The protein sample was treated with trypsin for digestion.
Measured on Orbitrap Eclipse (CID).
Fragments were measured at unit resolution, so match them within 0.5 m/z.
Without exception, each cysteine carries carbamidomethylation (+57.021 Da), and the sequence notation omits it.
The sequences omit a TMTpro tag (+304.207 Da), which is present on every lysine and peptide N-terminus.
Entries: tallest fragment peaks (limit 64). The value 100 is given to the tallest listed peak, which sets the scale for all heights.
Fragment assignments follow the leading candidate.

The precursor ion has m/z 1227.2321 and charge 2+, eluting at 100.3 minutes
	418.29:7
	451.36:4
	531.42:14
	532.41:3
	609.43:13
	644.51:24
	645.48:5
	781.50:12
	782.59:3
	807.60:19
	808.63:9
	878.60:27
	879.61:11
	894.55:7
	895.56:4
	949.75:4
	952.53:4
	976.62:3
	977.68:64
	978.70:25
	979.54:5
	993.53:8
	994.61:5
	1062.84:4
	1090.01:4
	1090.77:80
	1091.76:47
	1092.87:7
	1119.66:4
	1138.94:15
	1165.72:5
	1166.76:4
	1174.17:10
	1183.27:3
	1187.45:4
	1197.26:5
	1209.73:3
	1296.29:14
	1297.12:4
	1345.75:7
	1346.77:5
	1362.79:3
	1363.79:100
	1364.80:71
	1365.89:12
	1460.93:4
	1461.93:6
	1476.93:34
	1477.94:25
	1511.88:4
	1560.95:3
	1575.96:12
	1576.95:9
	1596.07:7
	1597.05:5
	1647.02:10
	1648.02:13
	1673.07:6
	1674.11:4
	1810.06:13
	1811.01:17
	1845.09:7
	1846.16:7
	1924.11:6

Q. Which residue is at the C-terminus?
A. Lysine (K)

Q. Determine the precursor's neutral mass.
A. Using (m/z − 1.00728) × 2, the mass is 2452.450 Da.

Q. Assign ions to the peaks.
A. 451.36 (y1+ +K) | 609.43 (y3+ +SA) | 781.50 (y5+ +GD) | 894.55 (y6+ +I) | 993.53 (y7+ +V) | 1165.72 (y9+ +GD) | 1363.79 (y11+ +PT) | 1476.93 (y12+ +L) | 1575.96 (y13+ +V) | 1647.02 (y14+ +A) | 1810.06 (y15+ +Y) | 418.29 (b1+ +L) | 531.42 (b2+ +L) | 644.51 (b3+ +I) | 807.60 (b4+ +Y) | 878.60 (b5+ +A) | 977.68 (b6+ +V) | 1090.77 (b7+ +L) | 1460.93 (b11+) | 1673.07 (b13+ +VI) | 1845.09 (b15+ +GD) | 976.62 (y7-NH3+) | 949.75 (a6+) | 1062.84 (a7+) | 532.41 (b2+ isotope) | 645.48 (b3+ isotope) | 782.59 (y5+ isotope) | 808.63 (b4+ isotope) | 879.61 (b5+ isotope) | 895.56 (y6+ isotope) | 978.70 (b6+ isotope) | 994.61 (y7+ isotope) | 1091.76 (b7+ isotope) | 1166.76 (y9+ isotope) | 1364.80 (y11+ isotope) | 1477.94 (y12+ isotope) | 1576.95 (y13+ isotope) | 1674.11 (b13+ isotope) | 1811.01 (y15+ isotope) | 1846.16 (b15+ isotope)

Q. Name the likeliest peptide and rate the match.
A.
1. LLIYAVLPTGDVIGDSAK (99%)

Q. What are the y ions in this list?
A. y1, y3, y5, y6, y7, y9, y11, y12, y13, y14 and y15.